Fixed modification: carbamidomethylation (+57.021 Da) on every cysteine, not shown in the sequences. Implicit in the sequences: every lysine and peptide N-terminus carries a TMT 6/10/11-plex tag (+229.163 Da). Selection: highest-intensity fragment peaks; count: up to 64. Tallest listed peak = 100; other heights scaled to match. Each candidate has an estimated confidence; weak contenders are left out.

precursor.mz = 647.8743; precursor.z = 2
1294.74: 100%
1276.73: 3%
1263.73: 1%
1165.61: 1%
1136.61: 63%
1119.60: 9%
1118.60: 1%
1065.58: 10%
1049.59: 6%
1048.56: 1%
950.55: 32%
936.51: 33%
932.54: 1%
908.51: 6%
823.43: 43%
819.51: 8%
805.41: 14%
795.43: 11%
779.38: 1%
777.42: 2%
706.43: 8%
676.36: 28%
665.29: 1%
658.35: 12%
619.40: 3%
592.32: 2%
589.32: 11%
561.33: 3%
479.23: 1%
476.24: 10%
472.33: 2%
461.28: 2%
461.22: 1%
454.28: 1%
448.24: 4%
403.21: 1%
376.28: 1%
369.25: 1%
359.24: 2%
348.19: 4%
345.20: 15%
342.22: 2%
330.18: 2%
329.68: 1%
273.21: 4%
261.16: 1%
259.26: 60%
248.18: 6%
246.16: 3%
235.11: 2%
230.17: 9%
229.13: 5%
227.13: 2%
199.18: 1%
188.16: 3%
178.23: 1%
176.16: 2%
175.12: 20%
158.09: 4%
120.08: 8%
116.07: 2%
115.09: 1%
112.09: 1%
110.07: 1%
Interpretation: DMLSFLIAR
Confidence in the match: 0.95
Could also be: DMLSFLLAR (prob. 0.05)
Mass alone cannot separate the I and L versions.
Mods: only the fixed ones
Matched intensity: 69%
Bonds covered: 8 of 8
Precursor neutral mass: 1293.734 Da
Order taken from the database: none
Assignments for the leading candidate:
1294.74: parent
823.43: b5
936.51: b6
950.55: y8
676.36: b4
175.12: y1
345.20: b1
805.41: b5-18
658.35: b4-18
795.43: a5
589.32: b3
476.24: b2
230.17: tag ion
706.43: y6
120.08: immonium F
819.51: y7
1049.59: b7
908.51: a6
229.13: y2-17
158.09: y1-17
348.19: internal LSF
448.24: a2
246.16: y2
619.40: y5
561.33: a3
342.22: y3-17
359.24: y3
472.33: y4
461.28: internal LSFL
235.11: internal SF
330.18: internal LSF-18
112.09: immonium R-17
261.16: internal FL
479.23: internal MLSF
932.54: y8-18

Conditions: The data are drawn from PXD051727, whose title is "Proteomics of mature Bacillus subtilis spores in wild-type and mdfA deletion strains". Sample origin: Bacillus subtilis PY79. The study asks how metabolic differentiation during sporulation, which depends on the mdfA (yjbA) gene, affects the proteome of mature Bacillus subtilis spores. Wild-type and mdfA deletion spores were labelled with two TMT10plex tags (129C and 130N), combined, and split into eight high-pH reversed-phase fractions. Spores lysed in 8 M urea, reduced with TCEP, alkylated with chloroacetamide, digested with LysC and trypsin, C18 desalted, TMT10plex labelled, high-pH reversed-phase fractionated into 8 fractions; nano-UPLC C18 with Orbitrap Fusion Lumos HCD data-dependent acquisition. Digestion enzyme: trypsin.